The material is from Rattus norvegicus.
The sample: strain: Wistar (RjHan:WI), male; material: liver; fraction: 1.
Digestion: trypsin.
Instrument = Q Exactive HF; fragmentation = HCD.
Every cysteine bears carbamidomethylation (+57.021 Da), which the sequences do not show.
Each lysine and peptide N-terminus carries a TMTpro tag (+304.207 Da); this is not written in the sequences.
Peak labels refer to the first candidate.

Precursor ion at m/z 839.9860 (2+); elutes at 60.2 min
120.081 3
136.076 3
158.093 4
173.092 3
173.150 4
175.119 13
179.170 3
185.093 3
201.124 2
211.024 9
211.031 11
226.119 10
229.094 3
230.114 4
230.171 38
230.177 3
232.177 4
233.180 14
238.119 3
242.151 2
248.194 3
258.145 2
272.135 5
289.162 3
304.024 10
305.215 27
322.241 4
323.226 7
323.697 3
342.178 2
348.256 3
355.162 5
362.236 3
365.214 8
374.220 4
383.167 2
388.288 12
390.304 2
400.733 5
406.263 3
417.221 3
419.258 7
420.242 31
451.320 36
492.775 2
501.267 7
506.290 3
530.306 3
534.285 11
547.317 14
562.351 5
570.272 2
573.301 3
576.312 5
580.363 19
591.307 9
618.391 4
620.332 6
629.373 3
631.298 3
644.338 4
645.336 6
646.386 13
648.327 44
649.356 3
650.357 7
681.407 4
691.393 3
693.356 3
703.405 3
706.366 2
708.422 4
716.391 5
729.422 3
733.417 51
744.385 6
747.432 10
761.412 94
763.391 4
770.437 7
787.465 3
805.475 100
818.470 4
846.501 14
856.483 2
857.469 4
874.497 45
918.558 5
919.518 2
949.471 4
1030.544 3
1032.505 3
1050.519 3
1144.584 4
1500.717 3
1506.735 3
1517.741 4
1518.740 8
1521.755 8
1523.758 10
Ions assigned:
451.320,y1
580.363,y2
708.422,y3
805.475,y4
918.558,y5
420.242,b1
534.285,b2
591.307,b3
648.327,b4
761.412,b5
874.497,b6
562.351,y2-H2O
691.393,y3-NH3
787.465,y4-H2O
573.301,b3-H2O
631.298,b4-NH3
744.385,b5-NH3
856.483,b6-H2O
857.469,b6-NH3
506.290,a2
620.332,a4
733.417,a5
846.501,a6
226.119,internal-PQ
229.094,internal-NGG
342.178,internal-NGGL
355.162,internal-PQE
305.215,whole tag
Leading candidate: DNGGLIPQEK
ID confidence: confident
Monoisotopic mass: 1677.9547 Da
Mass error: +1.6 ppm
Explained intensity: 58%
Bonds covered: 9 of 9
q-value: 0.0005
Order taken from the database: none